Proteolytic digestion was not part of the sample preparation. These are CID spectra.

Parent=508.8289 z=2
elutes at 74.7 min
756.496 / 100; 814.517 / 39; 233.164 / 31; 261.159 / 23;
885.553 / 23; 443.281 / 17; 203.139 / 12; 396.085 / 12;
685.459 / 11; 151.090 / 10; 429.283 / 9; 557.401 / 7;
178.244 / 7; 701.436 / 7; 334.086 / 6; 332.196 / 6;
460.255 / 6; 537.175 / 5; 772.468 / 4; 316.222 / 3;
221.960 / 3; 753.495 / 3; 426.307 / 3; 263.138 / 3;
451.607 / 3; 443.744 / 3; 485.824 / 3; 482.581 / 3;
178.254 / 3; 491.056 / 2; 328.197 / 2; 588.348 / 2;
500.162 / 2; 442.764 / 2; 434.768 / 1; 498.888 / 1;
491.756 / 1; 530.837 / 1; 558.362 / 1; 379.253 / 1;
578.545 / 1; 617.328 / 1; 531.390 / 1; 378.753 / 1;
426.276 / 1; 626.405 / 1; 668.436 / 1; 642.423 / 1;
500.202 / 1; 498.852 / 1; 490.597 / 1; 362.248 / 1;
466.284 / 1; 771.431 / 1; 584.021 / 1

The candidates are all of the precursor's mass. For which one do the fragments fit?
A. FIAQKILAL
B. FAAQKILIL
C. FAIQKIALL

Best fit: A

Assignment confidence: secure, 99%
Marked peaks: y2 +AL = 203.14 | y3 +L = 316.22 | y5 +KI = 557.40 | y6 +Q = 685.46 | y7 +A = 756.50 | y7^2+ = 378.75 | b2 +FI = 261.16 | b3 +A = 332.20 | b4 +Q = 460.26 | b5 +K = 588.35 | b6 +I = 701.44 | b7 +L = 814.52 | b8 +A = 885.55 | b8^2+ = 443.28 | y6-NH3 = 668.44 | b8-NH3^2+ = 434.77 | a2 = 233.16 | int AQK = 328.20 | int KILA = 426.31